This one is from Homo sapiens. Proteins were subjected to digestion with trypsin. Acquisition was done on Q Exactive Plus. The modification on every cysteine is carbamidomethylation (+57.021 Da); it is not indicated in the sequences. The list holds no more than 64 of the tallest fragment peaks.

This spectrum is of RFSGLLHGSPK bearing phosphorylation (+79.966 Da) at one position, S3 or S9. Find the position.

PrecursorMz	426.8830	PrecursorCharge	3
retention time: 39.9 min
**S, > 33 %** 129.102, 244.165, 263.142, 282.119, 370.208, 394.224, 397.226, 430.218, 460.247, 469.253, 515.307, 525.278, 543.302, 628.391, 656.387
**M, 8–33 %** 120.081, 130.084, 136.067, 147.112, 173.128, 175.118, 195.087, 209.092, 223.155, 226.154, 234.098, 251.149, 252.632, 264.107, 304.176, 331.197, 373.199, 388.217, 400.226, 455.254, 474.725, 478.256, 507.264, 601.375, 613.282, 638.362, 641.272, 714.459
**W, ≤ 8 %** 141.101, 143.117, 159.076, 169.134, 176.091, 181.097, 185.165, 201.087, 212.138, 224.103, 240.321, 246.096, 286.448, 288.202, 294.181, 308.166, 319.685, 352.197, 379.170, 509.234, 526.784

Agreement with y5^2+ at 263.142, y4 at 388.217 and y5 at 525.278 is found for S3 but not for S9. RFS[+79.9663]GLLHGSPK, modified at S3.

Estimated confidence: near certain, 99%
Ions assigned: 543.302 -> b5-98 | 656.387 -> b6-98 | 263.142 -> y5^2+ | 469.253 -> b9-98^2+ | 430.218 -> b4-98 | 129.102 -> y1-18 | 525.278 -> y5 | 394.224 -> precursor-98^3+ | 370.208 -> y4-18 | 244.165 -> y2 | 397.226 -> b7-98^2+ | 282.119 -> int. HGS | 388.217 -> y4 | 147.112 -> y1 | 223.155 -> int. LH-28 | 120.081 -> immonium F | 130.084 -> y1-17 | 195.087 -> int. HG | 474.725 -> b8^2+ | 373.199 -> b3-98 | 304.176 -> b2 | 226.154 -> y2-18 | 507.264 -> y5-18 | 251.149 -> int. LH | 331.197 -> y3 | 264.107 -> int. HGS-18 | 638.362 -> y6 | 509.234 -> b9-18^2+ | 319.685 -> y6^2+ | 379.170 -> int. HGSP